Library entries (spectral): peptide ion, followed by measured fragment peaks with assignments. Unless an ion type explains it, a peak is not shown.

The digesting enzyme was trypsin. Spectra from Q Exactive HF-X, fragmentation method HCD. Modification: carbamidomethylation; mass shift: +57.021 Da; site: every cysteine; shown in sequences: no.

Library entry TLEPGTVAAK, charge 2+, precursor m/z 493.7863
129.104|107 [y1-18]
130.088|48 [y1-17]
147.115|55 [y1]
187.147|503 [a2]
215.142|218 [b2]
218.154|34 [y2]
289.190|41 [y3]
322.194|33 [y7^2]
546.332|32 [y6]
643.387|250 [y7]
680.369|33 [b7-18]
698.382|1000 [b7]
754.422|61 [y8-18]
772.435|88 [y8]
Confidence in the match: almost certain

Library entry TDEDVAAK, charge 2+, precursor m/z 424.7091
102.057|70 [imm E]
129.104|318 [y1-18]
130.088|157 [y1-17]
143.120|83 [internal-VA-28]
147.115|344 [y1]
171.114|75 [internal-VA]
187.110|29 [internal-DV-28]
189.090|708 [a2]
199.074|144 [b2-18]
200.142|71 [y2-18]
201.126|50 [y2-17]
215.106|39 [internal-DV]
217.085|773 [b2]
218.153|476 [y2]
245.080|191 [internal-DE]
286.143|96 [internal-DVA]
289.191|519 [y3]
326.139|86 [internal-EDV-18]
328.118|44 [b3-18]
344.150|112 [internal-EDV]
346.128|43 [b3]
360.108|149 [internal-DED]
388.260|379 [y4]
415.187|87 [internal-EDVA]
415.703|58 [prec-18^2]
443.143|47 [b4-18]
459.177|71 [internal-DEDV]
461.157|56 [b4]
503.289|405 [y5]
614.323|191 [y6-18]
632.334|1000 [y6]
729.350|84 [y7-18]
747.362|774 [y7]
Confidence in the match: almost certain

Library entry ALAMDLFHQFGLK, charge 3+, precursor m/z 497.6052
104.054|38 [imm M]
110.073|64 [imm H]
120.083|183 [imm F]
129.104|118 [y1-18]
130.088|84 [y1-17]
147.115|141 [y1]
157.136|1000 [a2]
175.092|175 [internal-AM-28]
185.131|369 [b2]
201.126|52 [internal-DL-28]
203.088|94 [internal-AM]
229.123|33 [internal-DL]
247.078|58 [internal-MD]
256.170|43 [b3]
260.201|33 [y2]
266.129|28 [internal-HQ]
285.140|30 [internal-FH]
317.222|52 [y3]
318.116|282 [internal-AMD]
360.163|25 [internal-MDL]
365.211|36 [y6^2]
413.201|31 [internal-FHQ]
431.202|53 [internal-LAMD]
438.745|62 [y7^2]
464.291|101 [y4]
495.288|76 [y8^2]
552.802|142 [y9^2]
575.327|57 [y5-17]
592.351|107 [y5]
618.322|185 [y10^2]
653.843|364 [y11^2]
729.414|232 [y6]
876.484|187 [y7]
989.576|44 [y8]
1104.600|128 [y9]
Confidence in the match: almost certain